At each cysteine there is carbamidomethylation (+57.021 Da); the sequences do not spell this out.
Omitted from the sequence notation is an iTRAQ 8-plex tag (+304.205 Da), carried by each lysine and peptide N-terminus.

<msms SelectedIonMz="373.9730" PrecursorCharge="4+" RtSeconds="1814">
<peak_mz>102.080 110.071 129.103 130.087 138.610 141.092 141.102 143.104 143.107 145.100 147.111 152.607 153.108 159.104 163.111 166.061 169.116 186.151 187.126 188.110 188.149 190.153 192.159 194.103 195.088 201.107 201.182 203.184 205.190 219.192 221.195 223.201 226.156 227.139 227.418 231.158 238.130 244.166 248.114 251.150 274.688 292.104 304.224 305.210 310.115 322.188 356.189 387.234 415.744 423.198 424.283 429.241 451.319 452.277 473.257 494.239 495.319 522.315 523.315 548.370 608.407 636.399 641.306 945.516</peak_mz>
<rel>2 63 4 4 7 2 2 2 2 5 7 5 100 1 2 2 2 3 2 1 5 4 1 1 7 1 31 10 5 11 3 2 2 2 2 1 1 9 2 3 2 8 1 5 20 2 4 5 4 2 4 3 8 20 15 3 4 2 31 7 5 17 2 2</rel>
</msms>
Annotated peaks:
451.319  y1 +K
548.370  y2 +P
274.688  y2(2+)
429.241  y5(2+) +HGD
452.277  b1 +F
523.315  b2 +A
636.399  b3 +I
387.234  b4(2+) +H
415.744  b5(2+) +G
945.516  b6 +D
473.257  b6(2+)
424.283  a1
495.319  a2
608.407  a3
310.115  int HGD
322.188  int AIH
423.198  int IHGD
110.071  imm(H)
305.210  tag ion
Sequence: FAIHGDPK - almost certain
Mods: only the fixed ones | Chemical formula: C55[13C]14H109N17[15N]2O17 | Monoisotopic mass: 1491.8659 Da | Mass error: -2.0 ppm | Intensity explained: 44% | Cleavages seen: 7 of 7 | Precursor neutral mass: 1491.863 Da | Residues whose order the peaks leave open: none

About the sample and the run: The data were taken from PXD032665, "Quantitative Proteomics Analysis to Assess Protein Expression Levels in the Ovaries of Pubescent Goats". The sample derives from Capra hircus. Sample conditions: strain: Anhui white goat; material: ovary; itraq mix: prepubertal and pubertal ovaries. The protease here was trypsin. The peptides were measured on Q Exactive HF.